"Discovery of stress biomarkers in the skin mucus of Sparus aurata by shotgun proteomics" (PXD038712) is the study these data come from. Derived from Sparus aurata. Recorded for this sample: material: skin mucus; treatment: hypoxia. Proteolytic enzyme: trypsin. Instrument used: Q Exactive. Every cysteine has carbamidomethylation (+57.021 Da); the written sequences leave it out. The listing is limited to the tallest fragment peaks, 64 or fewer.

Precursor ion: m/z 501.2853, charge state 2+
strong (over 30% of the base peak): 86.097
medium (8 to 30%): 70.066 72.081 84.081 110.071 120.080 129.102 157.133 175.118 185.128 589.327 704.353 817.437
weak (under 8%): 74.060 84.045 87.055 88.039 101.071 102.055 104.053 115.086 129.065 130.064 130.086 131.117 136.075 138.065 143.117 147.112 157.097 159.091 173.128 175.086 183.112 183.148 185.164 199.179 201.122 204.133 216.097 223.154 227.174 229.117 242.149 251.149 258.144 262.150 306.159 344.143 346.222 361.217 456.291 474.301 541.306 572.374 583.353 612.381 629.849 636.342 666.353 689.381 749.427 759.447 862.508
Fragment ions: y1+ 175.12, y2+ 262.15, y3+ 361.22, y4+ 474.30, y5+ 589.33, y6+ 704.35, y7+ 817.44, b2+ 185.13, y4-H2O+ 456.29, a2+ 157.13, int(LI-CO) 199.18, int(ID-CO) 201.12, int(LI) 227.17, int(ID) 229.12, int(IDD) 344.14, immonium V 72.08, immonium L/I 86.10, immonium D 88.04
Proposed sequence: ALIDDIVSR
Estimated confidence: 0.99
PTMs: none
Error: +0.7 ppm
Share of listed intensity explained: 53%
Bond coverage: 7 of 8
From protein: KH-type splicing regulatory protein (KHSRP, A0A671TKQ4)
Location: 144-152
Organism: Sparus aurata